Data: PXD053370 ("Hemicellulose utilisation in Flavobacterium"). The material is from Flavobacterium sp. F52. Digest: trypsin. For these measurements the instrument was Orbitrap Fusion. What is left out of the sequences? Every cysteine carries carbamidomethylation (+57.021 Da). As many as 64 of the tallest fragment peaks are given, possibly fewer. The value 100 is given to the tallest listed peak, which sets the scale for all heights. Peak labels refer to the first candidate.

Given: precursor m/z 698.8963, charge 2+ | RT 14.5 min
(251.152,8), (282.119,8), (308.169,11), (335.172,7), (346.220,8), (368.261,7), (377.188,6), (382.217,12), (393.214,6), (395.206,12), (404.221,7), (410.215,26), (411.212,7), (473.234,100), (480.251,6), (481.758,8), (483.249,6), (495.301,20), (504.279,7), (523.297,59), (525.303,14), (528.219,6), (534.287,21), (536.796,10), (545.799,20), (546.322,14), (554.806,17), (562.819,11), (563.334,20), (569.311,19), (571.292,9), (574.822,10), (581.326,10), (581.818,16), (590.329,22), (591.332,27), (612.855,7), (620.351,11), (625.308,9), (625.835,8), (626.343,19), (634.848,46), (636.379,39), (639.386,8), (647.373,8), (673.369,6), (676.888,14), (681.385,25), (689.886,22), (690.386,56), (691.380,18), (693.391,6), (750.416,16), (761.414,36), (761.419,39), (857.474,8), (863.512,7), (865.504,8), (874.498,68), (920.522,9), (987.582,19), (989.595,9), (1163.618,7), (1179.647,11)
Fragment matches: {"y6+": 534.29, "y7+ +I": 647.37, "y8+ +N": 761.41, "y9+ +I": 874.50, "y10+ +I": 987.58, "y11++ +H": 562.82, "y12++ +G": 591.33, "y13++ +S": 634.85, "b4+": 410.22, "b5+ +I": 523.30, "b6+ +I": 636.38, "b7+ +N": 750.42, "b8+ +I": 863.51, "b9+ +G": 920.52, "b10++ +S": 504.28, "b11++ +T": 554.81, "b12+ +A": 1179.65, "b12++": 590.33, "b13++ +A": 625.84, "y9-NH3+": 857.47, "y13-NH3++": 626.34, "b11-H2O++": 545.80, "b12-H2O++": 581.33, "b12-NH3++": 581.82, "a4+": 382.22, "a5+": 495.30, "precursor-H2O++": 689.89, "precursor-NH3++": 690.39, "internal HI": 251.15, "internal SGH": 282.12, "internal GHI": 308.17}
Putative peptide: KSGHIINIGSTAAK (confident, 99%)
Modifications: none
Precursor error: -3.8 ppm
Explained intensity: 60%
Bond coverage: 13 of 13
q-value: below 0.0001
Measured neutral mass: 1395.778 Da
Residues whose order the peaks leave open: none